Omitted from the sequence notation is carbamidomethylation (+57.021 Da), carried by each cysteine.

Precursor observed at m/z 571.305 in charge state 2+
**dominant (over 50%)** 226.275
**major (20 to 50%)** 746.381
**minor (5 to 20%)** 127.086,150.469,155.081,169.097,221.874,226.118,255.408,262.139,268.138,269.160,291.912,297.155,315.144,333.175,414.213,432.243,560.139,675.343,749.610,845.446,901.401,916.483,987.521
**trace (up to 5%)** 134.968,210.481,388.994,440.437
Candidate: GPAAVAGWVADK
P(correct): 99%
Molecular formula: C52H80N14O15
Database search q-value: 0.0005
From protein: Iron-sulfur cluster biosynthesis family (CHLRE_07g338350v5, A0A2K3DKE5)
Residues: 520-531
Taxon: Chlamydomonas reinhardtii
Observed mass: 1140.595 Da
Specificity: one end was not made by the enzyme
Order not fixed by the main ion series: G1-P2, G7-W8, D11-K12
Peaks accounted for:
y7	746.381
a2	127.086
b3	226.118
b2	155.081
b4	297.155
y9	916.483
y8	845.446
a4	269.160
y10	987.521
y3	333.175
y6	675.343
internal VAGW	414.213
internal AGW	315.144
internal PA	169.097
y4	432.243
y2	262.139

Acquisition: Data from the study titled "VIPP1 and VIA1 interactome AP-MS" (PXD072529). The study's record names Synechocystis sp. PCC 6803 and Chlamydomonas reinhardtii. Cleavage enzyme: trypsin. Precursor fragmentation: HCD.